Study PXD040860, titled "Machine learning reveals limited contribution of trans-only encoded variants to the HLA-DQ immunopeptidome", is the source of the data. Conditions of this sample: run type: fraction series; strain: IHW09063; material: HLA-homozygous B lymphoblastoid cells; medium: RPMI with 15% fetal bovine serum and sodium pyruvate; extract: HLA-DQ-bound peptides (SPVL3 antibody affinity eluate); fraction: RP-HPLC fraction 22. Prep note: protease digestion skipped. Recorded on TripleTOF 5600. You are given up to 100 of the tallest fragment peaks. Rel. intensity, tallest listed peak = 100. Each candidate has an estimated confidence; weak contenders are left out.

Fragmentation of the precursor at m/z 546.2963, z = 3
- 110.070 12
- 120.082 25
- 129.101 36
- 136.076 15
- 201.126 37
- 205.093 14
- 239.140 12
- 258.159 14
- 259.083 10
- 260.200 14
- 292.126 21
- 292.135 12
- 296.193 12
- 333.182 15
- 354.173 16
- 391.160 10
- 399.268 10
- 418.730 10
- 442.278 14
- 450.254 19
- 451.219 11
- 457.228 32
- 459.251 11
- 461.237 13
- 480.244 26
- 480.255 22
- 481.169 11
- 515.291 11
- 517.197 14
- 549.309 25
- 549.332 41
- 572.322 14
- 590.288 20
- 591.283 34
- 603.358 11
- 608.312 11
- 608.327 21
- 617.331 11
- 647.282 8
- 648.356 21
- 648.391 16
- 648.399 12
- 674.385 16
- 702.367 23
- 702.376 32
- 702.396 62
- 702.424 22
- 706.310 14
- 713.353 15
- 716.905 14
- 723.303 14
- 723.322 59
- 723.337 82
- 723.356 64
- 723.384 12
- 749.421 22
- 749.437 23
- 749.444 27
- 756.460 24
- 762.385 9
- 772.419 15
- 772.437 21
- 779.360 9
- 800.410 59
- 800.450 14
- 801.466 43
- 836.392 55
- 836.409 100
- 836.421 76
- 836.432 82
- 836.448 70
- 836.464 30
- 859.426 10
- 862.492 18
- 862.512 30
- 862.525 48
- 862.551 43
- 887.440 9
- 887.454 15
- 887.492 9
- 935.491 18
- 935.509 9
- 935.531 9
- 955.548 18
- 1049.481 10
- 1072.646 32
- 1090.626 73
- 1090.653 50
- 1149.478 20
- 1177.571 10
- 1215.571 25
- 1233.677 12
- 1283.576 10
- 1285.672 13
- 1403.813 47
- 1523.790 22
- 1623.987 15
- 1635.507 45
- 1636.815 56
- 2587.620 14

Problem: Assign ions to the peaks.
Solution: y3 +GEK at 333.182, y4 +F at 480.244, y5 +Q at 608.312, y6 +D at 723.337, y7 +L at 836.409, y8 +V at 935.491, y10 +NQ at 1177.571, y13 +AKF at 1523.790, y13++ at 762.385, b6 at 702.396, b7 +V at 801.466, b9++ +LD at 515.291, y1-H2O at 129.101, y5-H2O at 590.288, y5-NH3 at 591.283, y6-NH3 at 706.310, y8-H2O++ at 459.251, b3-NH3 at 296.193, b4-H2O at 442.278, internal DQF at 391.160, immonium F at 120.082

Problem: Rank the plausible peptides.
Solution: LAKFNQVLDQFGEK
Assignment confidence: 0.99